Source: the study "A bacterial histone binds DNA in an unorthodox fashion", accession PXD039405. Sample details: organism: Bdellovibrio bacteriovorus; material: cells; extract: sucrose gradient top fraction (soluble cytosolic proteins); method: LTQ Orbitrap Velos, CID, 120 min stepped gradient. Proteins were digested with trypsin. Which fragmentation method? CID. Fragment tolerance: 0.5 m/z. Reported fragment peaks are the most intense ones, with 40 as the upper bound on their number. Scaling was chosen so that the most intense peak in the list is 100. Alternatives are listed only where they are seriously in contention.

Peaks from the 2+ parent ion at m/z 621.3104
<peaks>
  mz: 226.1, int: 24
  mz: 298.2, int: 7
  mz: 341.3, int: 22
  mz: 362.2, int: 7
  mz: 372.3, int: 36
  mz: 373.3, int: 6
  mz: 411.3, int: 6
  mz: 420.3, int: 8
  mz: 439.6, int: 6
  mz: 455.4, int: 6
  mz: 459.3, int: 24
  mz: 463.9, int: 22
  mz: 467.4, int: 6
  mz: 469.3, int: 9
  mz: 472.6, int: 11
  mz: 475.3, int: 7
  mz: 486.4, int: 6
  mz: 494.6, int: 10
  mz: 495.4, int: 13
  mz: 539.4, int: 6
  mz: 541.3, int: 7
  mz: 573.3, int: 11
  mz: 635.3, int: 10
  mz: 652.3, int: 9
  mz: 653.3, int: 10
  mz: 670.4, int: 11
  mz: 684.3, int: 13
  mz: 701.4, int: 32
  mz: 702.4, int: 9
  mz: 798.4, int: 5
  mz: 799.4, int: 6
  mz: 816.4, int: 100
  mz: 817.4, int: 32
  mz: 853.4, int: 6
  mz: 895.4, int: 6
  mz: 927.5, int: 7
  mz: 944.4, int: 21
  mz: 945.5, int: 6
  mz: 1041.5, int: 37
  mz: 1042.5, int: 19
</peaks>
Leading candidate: SLPQDQNSPQK
Reliability: almost certain, 99%
PTMs: none
Elemental formula: C51H84N16O20
Bonds covered: 7 of 10
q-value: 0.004
Precursor neutral mass: 1240.606 Da
Peptide ends: one end was not made by the enzyme
Stretches of unproven order: S1-L2, P9-K11
Peak assignments:
<peaks>
  mz: 226.1, int: 24 ?
  mz: 298.2, int: 7 b3
  mz: 341.3, int: 22 ?
  mz: 362.2, int: 7 ?
  mz: 372.3, int: 36 y3
  mz: 373.3, int: 6 y3 isotope
  mz: 411.3, int: 6 ?
  mz: 420.3, int: 8 ?
  mz: 439.6, int: 6 ?
  mz: 455.4, int: 6 ?
  mz: 459.3, int: 24 y4
  mz: 463.9, int: 22 y8-H2O++
  mz: 467.4, int: 6 ?
  mz: 469.3, int: 9 ?
  mz: 472.6, int: 11 ?
  mz: 475.3, int: 7 ?
  mz: 486.4, int: 6 ?
  mz: 494.6, int: 10 ?
  mz: 495.4, int: 13 ?
  mz: 539.4, int: 6 ?
  mz: 541.3, int: 7 b5
  mz: 573.3, int: 11 y5
  mz: 635.3, int: 10 ?
  mz: 652.3, int: 9 b6-NH3
  mz: 653.3, int: 10 ?
  mz: 670.4, int: 11 ?
  mz: 684.3, int: 13 y6-NH3
  mz: 701.4, int: 32 y6
  mz: 702.4, int: 9 y6 isotope
  mz: 798.4, int: 5 y7-H2O
  mz: 799.4, int: 6 y7-NH3
  mz: 816.4, int: 100 y7
  mz: 817.4, int: 32 y7 isotope
  mz: 853.4, int: 6 b8-NH3
  mz: 895.4, int: 6 ?
  mz: 927.5, int: 7 y8-NH3
  mz: 944.4, int: 21 y8
  mz: 945.5, int: 6 y8 isotope
  mz: 1041.5, int: 37 y9
  mz: 1042.5, int: 19 y9 isotope
</peaks>